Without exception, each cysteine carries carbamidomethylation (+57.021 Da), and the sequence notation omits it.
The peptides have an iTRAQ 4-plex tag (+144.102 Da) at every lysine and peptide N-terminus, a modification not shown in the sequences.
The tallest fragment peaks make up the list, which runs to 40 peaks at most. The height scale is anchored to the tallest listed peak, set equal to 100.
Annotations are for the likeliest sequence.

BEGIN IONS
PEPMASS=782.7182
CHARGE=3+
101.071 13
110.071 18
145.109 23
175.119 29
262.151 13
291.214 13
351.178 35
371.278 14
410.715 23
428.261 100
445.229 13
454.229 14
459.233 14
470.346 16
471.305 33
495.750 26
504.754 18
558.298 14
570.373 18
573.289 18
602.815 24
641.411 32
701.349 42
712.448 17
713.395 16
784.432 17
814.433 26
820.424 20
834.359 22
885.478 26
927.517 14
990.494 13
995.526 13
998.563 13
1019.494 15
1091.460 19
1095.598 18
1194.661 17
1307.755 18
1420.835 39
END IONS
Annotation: {"101.071": "imm Q", "110.071": "imm H", "145.109": "cleaved tag", "175.119": "y1", "262.151": "y2", "351.178": "b4(2+)", "445.229": "b2", "573.289": "b3", "701.349": "b4", "814.433": "b5", "834.359": "y7", "927.517": "b6", "1091.460": "y9"}
Proposed peptide: HYQQLLQSLEQGEQEESR
Confidence: near certain, 99%
Chemical formula: C96[13C]3H156N29[15N]O36 | Mass error: -1.8 ppm | Matched intensity: 32% | Cleavages seen: 9 of 17 | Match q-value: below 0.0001 | Protein: Plectin (Plec, Q9QXS1) | Residues: 1109-1126 | Organism: Mus musculus | Observed mass: 2345.133 Da | Stretches of unproven order: H1-Y2, Q7-L9, E10-Q11, G12-E16

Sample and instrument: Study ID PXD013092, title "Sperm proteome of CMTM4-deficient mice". Derived from Mus musculus. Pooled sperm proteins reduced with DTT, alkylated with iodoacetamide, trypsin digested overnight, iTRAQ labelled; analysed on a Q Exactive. Recorded for this sample: material: sperm; itraq mix: Cmtm4 knockout and wild type. Proteolysis: trypsin. The instrument in this experiment was Q Exactive.